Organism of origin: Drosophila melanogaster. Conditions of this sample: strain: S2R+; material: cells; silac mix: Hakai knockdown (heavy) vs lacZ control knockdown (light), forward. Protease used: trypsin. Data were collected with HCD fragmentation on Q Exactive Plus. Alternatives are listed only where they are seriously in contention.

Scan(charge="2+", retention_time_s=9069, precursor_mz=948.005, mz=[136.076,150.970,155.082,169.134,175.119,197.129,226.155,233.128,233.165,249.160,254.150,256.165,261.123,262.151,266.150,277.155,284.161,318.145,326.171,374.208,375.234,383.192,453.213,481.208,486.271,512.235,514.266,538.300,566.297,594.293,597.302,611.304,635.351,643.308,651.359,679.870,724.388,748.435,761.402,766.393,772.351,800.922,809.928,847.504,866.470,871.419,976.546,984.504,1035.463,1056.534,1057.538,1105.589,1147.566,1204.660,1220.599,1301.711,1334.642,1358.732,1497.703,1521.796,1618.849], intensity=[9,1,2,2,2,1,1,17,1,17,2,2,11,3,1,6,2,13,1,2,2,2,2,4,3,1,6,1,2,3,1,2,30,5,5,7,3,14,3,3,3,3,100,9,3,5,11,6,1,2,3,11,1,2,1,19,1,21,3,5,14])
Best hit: YIPYGPVEEVLPYLSR [firm]
Mods: none
Elemental formula: C91H135N19O25
Calculated mass: 1893.9877 Da
Share of listed intensity explained: 87%
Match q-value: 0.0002
Organism: Drosophila melanogaster
Measured neutral mass: 1893.995 Da
Stretches of unproven order: none
Marked peaks:
mz,ion
809.928,y14++
635.351,y5
1358.732,y12
1301.711,y11
249.160,a2
233.128,internal PY-CO
1618.849,y14
748.435,y6
318.145,internal PYG
1105.589,y9
976.546,y8
261.123,internal PY
847.504,y7
136.076,Y immonium
679.870,y12++
277.155,b2
514.266,internal PYGPV
643.308,internal PYGPVE
651.359,y11++
1521.796,y13
262.151,y2
761.402,y13++
594.293,b5
800.922,y14-H2O++
866.470,y15++
566.297,a5
1204.660,y10
175.119,y1
374.208,b3
375.234,y3
254.150,internal GPV
169.134,internal PV-CO
155.082,internal GP
383.192,internal GPVE
197.129,internal PV
1147.566,b10
538.300,y4
326.171,internal PVE